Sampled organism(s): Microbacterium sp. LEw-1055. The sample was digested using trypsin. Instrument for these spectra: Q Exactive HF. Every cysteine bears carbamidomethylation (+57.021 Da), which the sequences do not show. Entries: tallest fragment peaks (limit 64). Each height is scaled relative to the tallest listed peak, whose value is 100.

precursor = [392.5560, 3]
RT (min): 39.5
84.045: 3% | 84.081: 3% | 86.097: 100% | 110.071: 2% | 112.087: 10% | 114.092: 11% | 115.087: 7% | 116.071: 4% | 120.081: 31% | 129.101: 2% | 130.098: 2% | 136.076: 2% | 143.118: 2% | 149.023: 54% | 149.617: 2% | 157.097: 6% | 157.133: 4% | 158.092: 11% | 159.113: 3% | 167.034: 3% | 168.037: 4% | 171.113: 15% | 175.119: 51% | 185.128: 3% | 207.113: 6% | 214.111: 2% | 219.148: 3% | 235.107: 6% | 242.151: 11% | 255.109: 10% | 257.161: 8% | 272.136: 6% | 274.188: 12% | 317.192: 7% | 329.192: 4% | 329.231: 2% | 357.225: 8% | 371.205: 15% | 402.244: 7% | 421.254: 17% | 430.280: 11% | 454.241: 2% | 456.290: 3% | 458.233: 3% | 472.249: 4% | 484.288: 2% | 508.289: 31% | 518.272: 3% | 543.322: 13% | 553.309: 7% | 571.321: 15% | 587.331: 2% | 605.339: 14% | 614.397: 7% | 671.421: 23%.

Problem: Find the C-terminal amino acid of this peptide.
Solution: Arginine, R.

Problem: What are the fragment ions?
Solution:
- 86.097: L/I immonium
- 175.119: y1
- 120.081: F immonium
- 508.289: y4
- 421.254: y3
- 571.321: b5
- 371.205: b3
- 605.339: y5
- 543.322: a5
- 274.188: y2
- 158.092: y1-NH3
- 112.087: R-NH3 immonium
- 257.161: y2-NH3
- 357.225: int(RLS)
- 553.309: b5-H2O
- 235.107: int(SF)
- 272.136: int(DR)
- 207.113: int(SF-CO)
- 472.249: int(DRLS)
- 456.290: a4
- 587.331: y5-H2O
- 484.288: b4

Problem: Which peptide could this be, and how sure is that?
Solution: VDRLSPSFVR - firm
Probable co-eluting peptide: IGALIAAR (2+), giving b2 171.113, b3 242.151, y3 317.192, y4 430.280, y6 614.397, y7 671.421